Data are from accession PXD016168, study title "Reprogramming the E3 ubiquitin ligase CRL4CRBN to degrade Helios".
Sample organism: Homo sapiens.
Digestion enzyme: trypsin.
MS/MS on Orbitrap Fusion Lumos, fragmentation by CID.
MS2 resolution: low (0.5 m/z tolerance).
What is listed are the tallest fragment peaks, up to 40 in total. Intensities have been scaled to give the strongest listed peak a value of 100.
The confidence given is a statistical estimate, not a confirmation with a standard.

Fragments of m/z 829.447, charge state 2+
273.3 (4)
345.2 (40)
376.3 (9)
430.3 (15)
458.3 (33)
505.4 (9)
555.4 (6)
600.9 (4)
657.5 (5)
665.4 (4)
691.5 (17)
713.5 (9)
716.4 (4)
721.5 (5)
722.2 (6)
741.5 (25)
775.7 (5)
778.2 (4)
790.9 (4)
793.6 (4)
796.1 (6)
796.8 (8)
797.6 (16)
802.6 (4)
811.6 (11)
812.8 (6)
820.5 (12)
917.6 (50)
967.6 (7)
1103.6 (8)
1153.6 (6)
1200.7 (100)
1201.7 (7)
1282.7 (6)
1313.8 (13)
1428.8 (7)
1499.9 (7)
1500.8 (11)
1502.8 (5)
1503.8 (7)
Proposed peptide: [TMT6plex]-DIPWPEGEEK[TMT6plex]
Assignment confidence: 0.99
Mods: a TMT 6/10/11-plex tag on the N-terminus and a TMT 6/10/11-plex tag on K10
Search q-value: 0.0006
Protein match: Serine/threonine-protein kinase greatwall (MASTL, Q96GX5)
Protein positions: 794-803
Organism: Homo sapiens
Measured neutral mass: 1656.879 Da
Stretches of unproven order: P5-E6, G7-E8
Matched peaks: 1200.7 [y8], 917.6 [y6], 345.2 [b1], 458.3 [b2], 741.5 [b4], 691.5 [y4], 430.3 [a2], 1313.8 [y9], 376.3 [y1], 713.5 [a4], 505.4 [y2], 1103.6 [y7], 967.6 [b6], 1201.7 [y8 M+1], 1282.7 [b9], 1153.6 [b8], 555.4 [b3], 657.5 [y9^2], 802.6 [y5-18], 600.9 [y8^2]